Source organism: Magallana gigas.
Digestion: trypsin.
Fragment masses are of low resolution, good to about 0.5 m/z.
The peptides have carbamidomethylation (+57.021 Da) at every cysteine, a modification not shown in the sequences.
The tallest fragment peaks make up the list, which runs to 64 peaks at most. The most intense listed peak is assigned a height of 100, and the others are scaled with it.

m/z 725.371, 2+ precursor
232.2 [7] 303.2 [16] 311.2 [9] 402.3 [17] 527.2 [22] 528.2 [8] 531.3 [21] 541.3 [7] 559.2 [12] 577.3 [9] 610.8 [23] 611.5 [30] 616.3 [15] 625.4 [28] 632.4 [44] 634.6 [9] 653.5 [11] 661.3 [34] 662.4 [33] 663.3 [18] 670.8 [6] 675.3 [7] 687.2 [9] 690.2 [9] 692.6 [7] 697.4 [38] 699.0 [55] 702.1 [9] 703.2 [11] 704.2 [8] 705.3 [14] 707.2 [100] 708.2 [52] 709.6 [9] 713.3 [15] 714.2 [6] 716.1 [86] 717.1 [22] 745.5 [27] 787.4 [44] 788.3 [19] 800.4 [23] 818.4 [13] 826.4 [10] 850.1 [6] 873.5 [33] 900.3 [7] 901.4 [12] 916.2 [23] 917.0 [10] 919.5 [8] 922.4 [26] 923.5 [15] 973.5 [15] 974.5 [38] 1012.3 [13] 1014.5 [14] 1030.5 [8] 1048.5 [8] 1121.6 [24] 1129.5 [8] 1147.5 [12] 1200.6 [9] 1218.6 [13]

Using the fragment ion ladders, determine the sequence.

Precursor m/z = 725.371, charge = 2+, neutral mass = 1448.727 Da.

y ions, from the C-terminus, starting at water plus a proton (19.018):
y2 232.2: +213.2 = a gap, perhaps G + R, or N + V
y3 303.2: +71.0 = A
y4 402.3: +99.1 = V
y5 531.3: +129.0 = E
y6 632.4: +101.1 = T
y7 745.5: +113.1 = L/I
y8 873.5: +128.0 = K/Q
y9 974.5: +101.0 = T
y10 1121.6: +147.1 = F
Subtract the last y ion from the whole peptide (MH+): 328.1 = a gap that this step does not resolve

b ladder as read from the N-terminus, with a proton (1.007) as the base:
b(n) 577.3: +576.3 = a gap that this step does not resolve
b(n) 705.3: +128.0 = K/Q
b(n) 818.4: +113.1 = L/I
b(n) 919.5: +101.1 = T
b(n) 1048.5: +129.0 = E
b(n) 1147.5: +99.0 = V
b(n) 1218.6: +71.1 = A
How far from the last b ion to MH+ minus water? 213.1 = a gap, perhaps G + R, or N + V

Together the steps give [gap 328.1]FT(K/Q)LTEVA[gap 213.2], with each open stretch written as its mass. L stands for leucine or isoleucine, which have the same mass.

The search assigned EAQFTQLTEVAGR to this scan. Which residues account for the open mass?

The gap of 328.1 is EAQ, calculated 328.138.
The gap of 213.2 is GR, calculated 213.123.
Peptide mass: 1448.726 Da (calculated).

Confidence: very high, 99%
Peak annotations: 716.1: precursor-H2O 2+, 632.4: y6, 974.5: y9, 661.3: y12 2+, 873.5: y8, 625.4: y11 2+, 745.5: y7, 1121.6: y10, 800.4: b7-H2O, 531.3: y5, 402.3: y4, 303.2: y3, 705.3: b6, 818.4: b7, 1218.6: b11, 559.2: b5-H2O, 901.4: b8-H2O, 1147.5: b10, 311.2: b3-H2O, 1200.6: b11-H2O, 687.2: b6-H2O, 577.3: b5, 1030.5: b9-H2O, 919.5: b8, 1129.5: b10-H2O, 1048.5: b9, 232.2: y2